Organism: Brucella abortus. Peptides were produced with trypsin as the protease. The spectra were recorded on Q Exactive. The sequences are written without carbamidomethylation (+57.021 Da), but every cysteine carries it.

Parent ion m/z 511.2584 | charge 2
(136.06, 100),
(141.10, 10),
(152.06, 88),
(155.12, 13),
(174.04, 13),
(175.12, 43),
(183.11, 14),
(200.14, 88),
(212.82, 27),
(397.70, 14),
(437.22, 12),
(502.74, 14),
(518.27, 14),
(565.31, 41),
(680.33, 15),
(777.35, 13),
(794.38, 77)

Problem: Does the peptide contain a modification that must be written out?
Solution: No modifications to list.

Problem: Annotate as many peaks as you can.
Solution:
175.12  y1
437.22  y3
565.31  y4
680.33  y5
794.38  y6
397.70  y6++
777.35  y6-NH3
200.14  a2

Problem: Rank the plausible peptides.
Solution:
1. NINDKFDR | very high

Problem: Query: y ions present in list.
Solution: y1, y3, y4, y5 and y6.

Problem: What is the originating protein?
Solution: Cfa, cyclopropane-fatty-acyl-phospholipid synthase (cfa, Q57ER6), residues 235 to 242.

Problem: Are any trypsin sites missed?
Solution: Cleavage did not occur after K5; the total is 1.

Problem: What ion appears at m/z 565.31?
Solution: The peak at m/z 565.31 is y4: the last 4 residues (KFDR), charge 1+.